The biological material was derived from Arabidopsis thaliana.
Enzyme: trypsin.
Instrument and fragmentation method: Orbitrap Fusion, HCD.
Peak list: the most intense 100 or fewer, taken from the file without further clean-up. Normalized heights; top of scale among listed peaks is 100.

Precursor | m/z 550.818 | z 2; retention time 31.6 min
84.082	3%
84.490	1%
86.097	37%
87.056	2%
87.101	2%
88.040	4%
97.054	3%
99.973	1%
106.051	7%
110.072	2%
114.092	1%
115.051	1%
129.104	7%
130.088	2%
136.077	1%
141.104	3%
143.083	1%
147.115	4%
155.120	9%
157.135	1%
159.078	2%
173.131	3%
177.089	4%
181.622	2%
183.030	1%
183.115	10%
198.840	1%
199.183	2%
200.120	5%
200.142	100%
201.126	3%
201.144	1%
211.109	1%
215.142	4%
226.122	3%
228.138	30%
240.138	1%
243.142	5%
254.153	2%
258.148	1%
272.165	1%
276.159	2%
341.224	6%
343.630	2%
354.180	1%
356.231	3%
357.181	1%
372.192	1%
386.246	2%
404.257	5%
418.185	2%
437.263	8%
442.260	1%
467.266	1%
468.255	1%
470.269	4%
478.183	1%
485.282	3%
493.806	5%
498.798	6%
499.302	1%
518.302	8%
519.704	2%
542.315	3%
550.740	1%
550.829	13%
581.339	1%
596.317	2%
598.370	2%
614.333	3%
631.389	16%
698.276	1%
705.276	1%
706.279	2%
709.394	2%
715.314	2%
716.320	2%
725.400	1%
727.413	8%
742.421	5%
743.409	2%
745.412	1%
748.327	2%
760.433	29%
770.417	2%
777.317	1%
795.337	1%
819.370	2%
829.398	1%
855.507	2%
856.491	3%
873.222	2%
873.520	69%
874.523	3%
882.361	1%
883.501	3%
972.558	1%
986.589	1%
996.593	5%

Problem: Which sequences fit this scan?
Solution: NILEINKEK (firm, 99%)

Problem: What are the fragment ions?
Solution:
- 84.082: imm K-NH3
- 86.097: imm L/I
- 87.056: a1
- 87.101: imm L/I 13C
- 129.104: y1-H2O
- 130.088: y1-NH3
- 147.115: y1
- 200.142: a2
- 201.144: a2 13C
- 211.109: b2-NH3
- 228.138: b2
- 258.148: y2-H2O
- 276.159: y2
- 341.224: b3
- 357.181: internal-EIN
- 372.192: internal-NKE
- 386.246: y3-H2O
- 404.257: y3
- 437.263: y7²⁺
- 470.269: b4
- 485.282: internal-EINK
- 493.806: y8²⁺
- 518.302: y4
- 542.315: precursor-NH3²⁺
- 550.829: precursor²⁺
- 631.389: y5
- 742.421: y6-H2O
- 743.409: y6-NH3
- 760.433: y6
- 855.507: y7-H2O
- 856.491: y7-NH3
- 873.520: y7
- 874.523: y7 13C

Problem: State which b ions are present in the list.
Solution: b2, b3 and b4.

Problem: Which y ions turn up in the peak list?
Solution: y1, y2, y3, y4, y5, y6, y7 and y8.